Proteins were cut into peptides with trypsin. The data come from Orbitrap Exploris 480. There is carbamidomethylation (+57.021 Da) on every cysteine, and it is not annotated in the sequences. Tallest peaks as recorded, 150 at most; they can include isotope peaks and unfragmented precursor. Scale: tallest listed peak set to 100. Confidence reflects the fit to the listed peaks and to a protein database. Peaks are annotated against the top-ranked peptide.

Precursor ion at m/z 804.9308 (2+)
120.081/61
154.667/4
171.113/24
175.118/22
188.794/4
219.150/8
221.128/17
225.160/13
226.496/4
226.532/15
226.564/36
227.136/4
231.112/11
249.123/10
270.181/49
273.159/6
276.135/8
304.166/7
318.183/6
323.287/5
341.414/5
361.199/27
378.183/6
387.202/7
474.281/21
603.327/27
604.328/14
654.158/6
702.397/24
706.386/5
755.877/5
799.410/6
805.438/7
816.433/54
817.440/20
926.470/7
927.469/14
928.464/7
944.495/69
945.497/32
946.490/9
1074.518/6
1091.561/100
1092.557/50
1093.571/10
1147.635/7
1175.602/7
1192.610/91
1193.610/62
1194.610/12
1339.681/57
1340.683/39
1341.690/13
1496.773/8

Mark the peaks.
175.118	y1
361.199	y2
474.281	y3
603.327	y4
702.397	y5
816.433	y6
944.495	y7
1091.561	y8
1192.610	y9
1339.681	y10
171.113	b2
270.181	b3
799.410	y6-NH3
926.470	y7-H2O
927.469	y7-NH3
1175.602	y9-NH3
221.128	int. FT-CO
231.112	int. FT-H2O
249.123	int. FT
276.135	int. FQ
304.166	int. GVF
120.081	imm(F)
604.328	y4 M+1
817.440	y6 M+1
928.464	y7-NH3 M+1
945.497	y7 M+1
1092.557	y8 M+1
1193.610	y9 M+1
1194.610	y9 M+2
1340.683	y10 M+1
1341.690	y10 M+2

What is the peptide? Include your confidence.
LGVFTFQNVEIWR (confidence 0.99)

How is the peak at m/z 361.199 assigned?
At m/z 361.199: y2, corresponding to the last 2 residues (WR), charge 1+.

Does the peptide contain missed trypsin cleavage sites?
The peptide contains none.

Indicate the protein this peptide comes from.
Peptide N-acetyl-beta-D-glucosaminyl asparaginase amidase A N-terminal domain-containing protein (FOMPIDRAFT_1126369, S8FA66, Fomitopsis schrenkii), residues 95 to 107.